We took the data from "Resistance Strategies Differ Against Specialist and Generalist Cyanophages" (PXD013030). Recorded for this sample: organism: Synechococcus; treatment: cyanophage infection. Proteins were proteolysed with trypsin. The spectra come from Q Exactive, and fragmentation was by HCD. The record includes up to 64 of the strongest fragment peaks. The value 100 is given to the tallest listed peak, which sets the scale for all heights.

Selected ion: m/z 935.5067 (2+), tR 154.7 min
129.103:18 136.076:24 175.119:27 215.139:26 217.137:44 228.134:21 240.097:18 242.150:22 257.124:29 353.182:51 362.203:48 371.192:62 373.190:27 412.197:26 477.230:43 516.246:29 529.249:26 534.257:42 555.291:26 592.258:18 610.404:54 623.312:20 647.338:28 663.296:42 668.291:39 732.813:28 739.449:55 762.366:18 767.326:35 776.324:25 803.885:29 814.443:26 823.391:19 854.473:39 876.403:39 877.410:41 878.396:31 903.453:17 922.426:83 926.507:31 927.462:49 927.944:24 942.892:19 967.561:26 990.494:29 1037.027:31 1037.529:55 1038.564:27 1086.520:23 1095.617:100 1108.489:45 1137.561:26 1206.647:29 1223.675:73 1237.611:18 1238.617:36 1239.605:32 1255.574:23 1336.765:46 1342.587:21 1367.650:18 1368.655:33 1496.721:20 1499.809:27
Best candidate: ELQYLQGAIDEPKRPL, 0.99
Formula: C84H136N22O26; Theoretical neutral mass: 1868.9996 Da; Error: -0.4 ppm; Cleavages seen: 9 of 15; Precursor neutral mass: 1868.999 Da; Residues the ladder does not order: E1-L2, G7-A8, P12-L16
Peak labels:
imm. Y: 136.076
a2: 215.139
internal GAI: 242.150
internal QGA: 257.124
b3-H2O: 353.182
b3: 371.192
b4-H2O: 516.246
b4: 534.257
y5: 610.404
b5: 647.338
y6: 739.449
y14++: 814.443
y7: 854.473
b8: 903.453
parent-H2O++: 926.507
y8: 967.561
y10: 1095.617
y11-NH3: 1206.647
y11: 1223.675
y12: 1336.765
y13: 1499.809